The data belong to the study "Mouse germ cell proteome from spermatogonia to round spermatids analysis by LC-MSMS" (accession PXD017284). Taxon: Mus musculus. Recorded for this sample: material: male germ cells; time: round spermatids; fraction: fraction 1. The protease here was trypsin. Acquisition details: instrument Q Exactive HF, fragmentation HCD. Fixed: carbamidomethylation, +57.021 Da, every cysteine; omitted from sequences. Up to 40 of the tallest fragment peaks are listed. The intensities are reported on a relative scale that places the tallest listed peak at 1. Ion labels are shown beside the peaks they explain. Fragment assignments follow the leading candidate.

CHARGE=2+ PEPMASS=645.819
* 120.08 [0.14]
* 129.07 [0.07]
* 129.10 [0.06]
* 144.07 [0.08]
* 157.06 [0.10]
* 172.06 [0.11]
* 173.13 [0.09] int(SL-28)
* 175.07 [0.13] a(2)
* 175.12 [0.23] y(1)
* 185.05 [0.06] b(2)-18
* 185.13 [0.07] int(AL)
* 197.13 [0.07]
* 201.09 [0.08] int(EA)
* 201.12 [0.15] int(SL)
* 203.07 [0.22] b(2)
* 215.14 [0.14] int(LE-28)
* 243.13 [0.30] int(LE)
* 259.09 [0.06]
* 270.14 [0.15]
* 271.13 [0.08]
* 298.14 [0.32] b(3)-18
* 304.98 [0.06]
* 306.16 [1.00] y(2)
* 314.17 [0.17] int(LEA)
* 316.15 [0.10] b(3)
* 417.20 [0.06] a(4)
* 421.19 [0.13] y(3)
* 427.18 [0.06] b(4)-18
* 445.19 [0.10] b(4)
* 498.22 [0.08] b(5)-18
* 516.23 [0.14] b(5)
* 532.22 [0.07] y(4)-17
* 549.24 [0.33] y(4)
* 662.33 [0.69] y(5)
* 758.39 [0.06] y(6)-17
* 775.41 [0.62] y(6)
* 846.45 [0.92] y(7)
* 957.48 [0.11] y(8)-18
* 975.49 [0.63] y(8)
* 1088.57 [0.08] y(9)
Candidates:
1) N(+0.98)SLEALLQDMR (99%)
Modifications: deamidation on N1
Formula: C53H91N15O20S
Explained intensity: 88%
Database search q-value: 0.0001
Taxon: Mus musculus
Neutral mass: 1289.623 Da